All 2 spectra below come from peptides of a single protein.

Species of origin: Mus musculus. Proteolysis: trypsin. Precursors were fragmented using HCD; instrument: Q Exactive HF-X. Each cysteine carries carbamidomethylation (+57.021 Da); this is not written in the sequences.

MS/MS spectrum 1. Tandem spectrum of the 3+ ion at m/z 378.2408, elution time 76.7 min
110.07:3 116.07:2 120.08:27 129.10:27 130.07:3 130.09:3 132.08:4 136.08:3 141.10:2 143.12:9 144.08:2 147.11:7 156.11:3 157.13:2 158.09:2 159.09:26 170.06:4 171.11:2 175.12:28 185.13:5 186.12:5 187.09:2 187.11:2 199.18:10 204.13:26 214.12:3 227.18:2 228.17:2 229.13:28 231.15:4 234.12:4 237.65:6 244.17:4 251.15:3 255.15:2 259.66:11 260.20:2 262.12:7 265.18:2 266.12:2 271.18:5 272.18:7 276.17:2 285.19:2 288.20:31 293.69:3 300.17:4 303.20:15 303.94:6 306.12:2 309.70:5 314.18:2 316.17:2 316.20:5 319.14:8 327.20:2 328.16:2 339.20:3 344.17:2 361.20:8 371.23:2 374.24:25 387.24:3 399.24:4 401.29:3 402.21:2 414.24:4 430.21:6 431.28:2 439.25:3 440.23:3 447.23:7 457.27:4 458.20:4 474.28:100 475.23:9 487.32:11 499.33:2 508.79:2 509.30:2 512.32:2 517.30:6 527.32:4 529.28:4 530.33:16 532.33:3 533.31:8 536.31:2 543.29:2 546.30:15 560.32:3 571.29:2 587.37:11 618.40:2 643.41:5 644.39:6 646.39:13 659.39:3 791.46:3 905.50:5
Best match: FKVTGILAVGK
Est. probability: 0.99
Next best: none
Marked peaks:
120.08: imm. F
129.10: y1-H2O+
130.09: y1-NH3+
147.11: y1+
186.12: y2-H2O+
187.11: y2-NH3+
204.13: y2+
244.17: y5++
276.17: b2+
285.19: y3-H2O+
303.20: y3+
371.23: internal VTGI
374.24: y4+
487.32: y5+
533.31: b5+
618.40: a6+
646.39: b6+
Probable co-eluting peptide: VKNFGIWLR (3+, m/z 378.23): y1+ 175.12, b2+ 228.17, y2+ 288.20, y3+ 474.28, b5+ 546.30, y4+ 587.37, y5+ 644.39, b6+ 659.39, y6+ 791.46, y7+ 905.50

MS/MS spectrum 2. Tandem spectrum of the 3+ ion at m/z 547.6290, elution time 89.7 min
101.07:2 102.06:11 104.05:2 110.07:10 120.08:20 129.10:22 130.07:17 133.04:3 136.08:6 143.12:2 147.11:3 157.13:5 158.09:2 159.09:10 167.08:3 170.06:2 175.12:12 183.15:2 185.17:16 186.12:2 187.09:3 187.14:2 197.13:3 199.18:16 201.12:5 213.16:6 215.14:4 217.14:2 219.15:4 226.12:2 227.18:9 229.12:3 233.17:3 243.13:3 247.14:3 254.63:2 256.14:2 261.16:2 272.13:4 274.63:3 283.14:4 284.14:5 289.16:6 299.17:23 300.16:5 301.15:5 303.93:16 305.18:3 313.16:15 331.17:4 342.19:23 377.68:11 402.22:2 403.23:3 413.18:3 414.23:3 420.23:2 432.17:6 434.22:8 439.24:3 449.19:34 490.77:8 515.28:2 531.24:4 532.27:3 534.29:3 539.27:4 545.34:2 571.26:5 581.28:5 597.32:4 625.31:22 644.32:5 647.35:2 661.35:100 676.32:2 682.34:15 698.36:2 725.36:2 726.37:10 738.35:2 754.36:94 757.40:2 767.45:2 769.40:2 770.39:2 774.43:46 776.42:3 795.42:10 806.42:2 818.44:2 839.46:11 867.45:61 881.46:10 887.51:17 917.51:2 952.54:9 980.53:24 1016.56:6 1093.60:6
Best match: RGQPWEIILVCNR
Est. probability: 0.99
Next best: none
Marked peaks:
101.07: imm. Q
102.06: imm. E
133.04: imm. C(cam)
158.09: y1-NH3+
159.09: imm. W
175.12: y1+
185.17: internal LV-CO
199.18: internal II-CO
213.16: internal LV
215.14: internal EI-CO
226.12: internal QP
227.18: internal II
243.13: internal EI
256.14: internal PW-CO
272.13: y2-NH3+
274.63: y4++
283.14: internal GQP
284.14: internal PW
289.16: y2+
313.16: b5++
331.17: y5++
342.19: b3+
377.68: b6++
413.18: internal PWE
432.17: y3-NH3+
434.22: b7++
439.24: b4+
449.19: y3+
490.77: b8++
531.24: y4-NH3+
597.32: a5+
625.31: b5+
644.32: y5-NH3+
661.35: y5+
725.36: b12-NH3++
726.37: a6+
754.36: b6+
757.40: y6-NH3+
774.43: y6+
839.46: a7+
867.45: b7+
887.51: y7+
952.54: a8+
980.53: b8+
1016.56: y8+
1093.60: b9+

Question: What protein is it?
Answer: Protein-glutamine gamma-glutamyltransferase E (Tgm3, Q08189).

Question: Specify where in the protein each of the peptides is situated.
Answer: RGQPWEIILVCNR (34-46), FKVTGILAVGK (487-497).

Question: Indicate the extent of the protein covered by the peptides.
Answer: Covered residues: 24/693 (3%).